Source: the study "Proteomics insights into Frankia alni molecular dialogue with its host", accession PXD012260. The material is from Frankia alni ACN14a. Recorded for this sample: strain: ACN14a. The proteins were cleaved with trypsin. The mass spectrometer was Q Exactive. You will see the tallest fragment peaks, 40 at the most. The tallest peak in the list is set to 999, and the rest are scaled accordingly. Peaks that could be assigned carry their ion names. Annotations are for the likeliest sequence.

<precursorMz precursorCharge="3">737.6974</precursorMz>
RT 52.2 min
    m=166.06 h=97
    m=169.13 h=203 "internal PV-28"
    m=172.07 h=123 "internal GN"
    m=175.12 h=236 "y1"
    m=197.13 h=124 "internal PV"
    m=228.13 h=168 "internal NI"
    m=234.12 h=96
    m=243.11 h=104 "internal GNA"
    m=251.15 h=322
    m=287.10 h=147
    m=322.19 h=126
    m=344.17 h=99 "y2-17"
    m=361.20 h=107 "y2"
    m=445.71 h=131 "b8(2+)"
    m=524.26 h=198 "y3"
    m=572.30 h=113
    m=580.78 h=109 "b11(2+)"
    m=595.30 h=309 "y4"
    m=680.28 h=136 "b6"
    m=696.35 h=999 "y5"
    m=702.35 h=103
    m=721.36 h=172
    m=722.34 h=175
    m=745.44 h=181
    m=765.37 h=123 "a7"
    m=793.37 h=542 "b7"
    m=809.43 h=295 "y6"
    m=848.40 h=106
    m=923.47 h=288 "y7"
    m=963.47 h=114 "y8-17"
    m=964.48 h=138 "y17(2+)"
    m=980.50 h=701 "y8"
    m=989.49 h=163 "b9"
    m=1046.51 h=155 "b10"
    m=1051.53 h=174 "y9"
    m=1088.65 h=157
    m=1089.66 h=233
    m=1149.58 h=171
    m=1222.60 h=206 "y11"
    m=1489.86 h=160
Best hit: APDVHC[+57.0215]LPVGNAGNITAYWR, near certain, 99%
Calculated mass: 2210.0691 Da; Precursor mass error: +0.6 ppm; Explained intensity: 72%; Protein match: Threonine synthase (thrC, Q0RD96); Measured neutral mass: 2210.070 Da; Order not fixed by the main ion series: A1-D3, V4-C6